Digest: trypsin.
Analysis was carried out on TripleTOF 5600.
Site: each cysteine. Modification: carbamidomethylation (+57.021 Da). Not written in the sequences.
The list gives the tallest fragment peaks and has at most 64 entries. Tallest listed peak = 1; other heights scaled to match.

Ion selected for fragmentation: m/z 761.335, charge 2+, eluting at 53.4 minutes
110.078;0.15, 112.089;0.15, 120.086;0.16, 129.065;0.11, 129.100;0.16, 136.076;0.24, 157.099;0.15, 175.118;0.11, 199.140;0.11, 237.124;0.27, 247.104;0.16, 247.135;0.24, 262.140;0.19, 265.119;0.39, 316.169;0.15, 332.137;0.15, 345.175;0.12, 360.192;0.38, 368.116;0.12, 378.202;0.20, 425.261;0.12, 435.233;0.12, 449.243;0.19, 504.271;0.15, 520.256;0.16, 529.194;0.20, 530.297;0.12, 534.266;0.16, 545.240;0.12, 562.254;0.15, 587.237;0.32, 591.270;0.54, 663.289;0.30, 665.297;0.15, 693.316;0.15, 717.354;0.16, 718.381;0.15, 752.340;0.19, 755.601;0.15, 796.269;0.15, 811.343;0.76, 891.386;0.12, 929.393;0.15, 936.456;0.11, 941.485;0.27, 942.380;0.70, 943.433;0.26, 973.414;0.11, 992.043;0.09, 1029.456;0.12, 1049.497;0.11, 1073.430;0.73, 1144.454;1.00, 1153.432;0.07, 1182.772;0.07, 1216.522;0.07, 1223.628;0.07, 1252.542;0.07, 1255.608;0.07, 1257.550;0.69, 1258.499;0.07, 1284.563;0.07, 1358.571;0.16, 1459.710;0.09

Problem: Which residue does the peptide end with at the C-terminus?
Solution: K = lysine.

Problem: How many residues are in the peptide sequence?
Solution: The peptide is 13 residues long.

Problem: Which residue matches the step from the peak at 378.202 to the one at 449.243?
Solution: The peaks are 71.041 apart, matching alanine (A) with residue mass 71.037.

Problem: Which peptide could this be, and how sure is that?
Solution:
1. YTIAMMGYAEEDK [confident]

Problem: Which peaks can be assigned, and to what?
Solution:
| m/z | ion |
|---|---|
| 1144.454 | y10 |
| 811.343 | y7 |
| 1073.430 | y9 |
| 942.380 | y8 |
| 1257.550 | y11 |
| 591.270 | y5 |
| 265.119 | b2 |
| 360.192 | b3-H2O |
| 237.124 | a2 |
| 136.076 | Y immonium |
| 378.202 | b3 |
| 752.340 | precursor-H2O++ |
| 449.243 | b4 |
| 262.140 | y2 |
| 247.104 | b2-H2O |
| 1358.571 | y12 |
| 316.169 | internal IAM |
| 693.316 | b6-H2O |

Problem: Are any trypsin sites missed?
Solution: None.

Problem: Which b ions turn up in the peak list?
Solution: b2, b3 and b4.

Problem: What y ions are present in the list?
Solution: y2, y5, y7, y8, y9, y10, y11 and y12.